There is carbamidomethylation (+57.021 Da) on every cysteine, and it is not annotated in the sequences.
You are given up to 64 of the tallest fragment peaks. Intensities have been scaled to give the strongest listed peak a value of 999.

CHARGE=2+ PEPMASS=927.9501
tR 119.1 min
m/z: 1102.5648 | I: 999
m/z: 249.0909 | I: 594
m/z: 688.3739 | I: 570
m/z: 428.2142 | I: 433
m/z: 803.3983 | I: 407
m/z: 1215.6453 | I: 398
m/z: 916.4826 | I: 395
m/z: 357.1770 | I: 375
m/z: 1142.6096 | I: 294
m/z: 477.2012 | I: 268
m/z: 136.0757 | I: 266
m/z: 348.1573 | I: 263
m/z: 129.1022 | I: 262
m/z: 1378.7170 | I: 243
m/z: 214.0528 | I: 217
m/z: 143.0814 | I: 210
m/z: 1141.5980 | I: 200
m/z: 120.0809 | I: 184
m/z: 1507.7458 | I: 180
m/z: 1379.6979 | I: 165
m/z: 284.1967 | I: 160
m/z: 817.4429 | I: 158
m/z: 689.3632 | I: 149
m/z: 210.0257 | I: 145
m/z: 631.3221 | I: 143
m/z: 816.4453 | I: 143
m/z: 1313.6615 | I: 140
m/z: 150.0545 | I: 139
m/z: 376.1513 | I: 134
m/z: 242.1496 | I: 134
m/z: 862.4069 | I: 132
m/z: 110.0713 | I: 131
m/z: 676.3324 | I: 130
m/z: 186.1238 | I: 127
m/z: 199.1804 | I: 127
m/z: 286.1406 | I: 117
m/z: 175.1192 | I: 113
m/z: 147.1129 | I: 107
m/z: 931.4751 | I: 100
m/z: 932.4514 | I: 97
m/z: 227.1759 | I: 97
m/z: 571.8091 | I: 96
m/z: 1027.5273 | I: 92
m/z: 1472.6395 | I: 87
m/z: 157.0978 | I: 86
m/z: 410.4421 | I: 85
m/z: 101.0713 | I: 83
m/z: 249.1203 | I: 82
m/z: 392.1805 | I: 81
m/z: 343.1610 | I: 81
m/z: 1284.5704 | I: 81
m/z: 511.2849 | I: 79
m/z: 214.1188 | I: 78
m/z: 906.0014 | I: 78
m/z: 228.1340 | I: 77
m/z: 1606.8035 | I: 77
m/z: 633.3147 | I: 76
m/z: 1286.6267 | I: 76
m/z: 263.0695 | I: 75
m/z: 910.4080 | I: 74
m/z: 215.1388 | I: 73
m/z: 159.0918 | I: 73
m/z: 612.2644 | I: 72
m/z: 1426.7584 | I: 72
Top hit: TM[Oxidation]VEYIWIDGTGQGIR, very likely
Error: -6.8 ppm
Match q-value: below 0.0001
Source protein: Glutamine synthetase (DPMN_150788, A0A9D4J6N6)
Observed mass: 1853.886 Da
Peak labels:
101.0713 immonium Q
136.0757 immonium Y
159.0918 immonium W
175.1192 y1
249.0909 b2
286.1406 int. IDG
348.1573 b3
376.1513 int. M[Oxidation]VE
392.1805 int. VEY
477.2012 b4
688.3739 y7
803.3983 y8
916.4826 y9
1102.5648 y10
1215.6453 y11
1378.7170 y12
1507.7458 y13
1606.8035 y14

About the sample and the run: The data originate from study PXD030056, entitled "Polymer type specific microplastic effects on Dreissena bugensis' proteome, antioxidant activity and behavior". Source species: Dreissena rostriformis bugensis. Conditions of this sample: material: digestive gland. Enzymatic digestion was performed using trypsin. MS instrument: Q Exactive HF-X.